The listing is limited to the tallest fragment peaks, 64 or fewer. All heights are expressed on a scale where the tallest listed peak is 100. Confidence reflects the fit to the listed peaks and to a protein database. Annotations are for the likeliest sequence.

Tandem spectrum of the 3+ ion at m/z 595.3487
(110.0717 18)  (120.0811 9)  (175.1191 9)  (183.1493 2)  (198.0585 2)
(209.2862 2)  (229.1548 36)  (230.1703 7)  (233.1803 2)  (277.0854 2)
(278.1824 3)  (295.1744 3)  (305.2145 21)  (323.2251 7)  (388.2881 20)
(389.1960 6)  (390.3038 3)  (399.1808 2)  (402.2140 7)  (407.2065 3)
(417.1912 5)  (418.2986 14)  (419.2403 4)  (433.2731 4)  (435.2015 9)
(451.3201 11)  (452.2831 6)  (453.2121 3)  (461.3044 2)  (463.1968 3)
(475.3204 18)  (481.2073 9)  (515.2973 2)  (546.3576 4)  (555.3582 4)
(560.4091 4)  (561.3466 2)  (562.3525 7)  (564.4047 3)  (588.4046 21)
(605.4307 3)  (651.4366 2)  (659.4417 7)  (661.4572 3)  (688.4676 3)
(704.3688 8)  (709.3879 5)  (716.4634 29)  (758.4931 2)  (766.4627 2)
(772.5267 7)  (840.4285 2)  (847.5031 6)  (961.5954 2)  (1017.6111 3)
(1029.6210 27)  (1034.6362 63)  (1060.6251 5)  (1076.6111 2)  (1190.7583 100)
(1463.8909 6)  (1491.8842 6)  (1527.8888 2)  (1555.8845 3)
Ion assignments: y2 +PL = 229.1548 | y3 +K[+304.2071] = 661.4572 | b1 +[+304.2071]-L = 418.2986 | b2 +G = 475.3204 | b3 +L = 588.4046 | b4 +Q = 716.4634 | b5 +M = 847.5031 | b8 +M[+15.9949]EK[+304.2071] = 1555.8845 | b8-64 = 1491.8842 | a1 = 390.3038 | a3 = 560.4091 | a4 = 688.4676 | a8 = 1527.8888 | int M[+15.9949]EK[+304.2071] = 709.3879 | int MM[+15.9949]EK[+304.2071] = 840.4285 | whole tag = 305.2145
Potential peptides:
1. [+304.2071]-LGLQMM[+15.9949]EK[+304.2071]PL: probable
Modified residues: a TMTpro tag on the N-terminus, oxidation on M6 and a TMTpro tag on K8
Theoretical neutral mass: 1783.0233 Da
Precursor mass error: +0.5 ppm
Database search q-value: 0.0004

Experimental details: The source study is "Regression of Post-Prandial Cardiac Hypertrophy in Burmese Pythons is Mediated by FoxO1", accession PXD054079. Derived from Python bivittatus. Experimental condition: material: heart ventricle tissue; mixed: pooled feeding timepoints (TMT multiplex). The digest was prepared with trypsin. The data come from Q Exactive HF-X. The peak lists were processed by MaxQuant, which moves fragments of known charge to their 1+ m/z.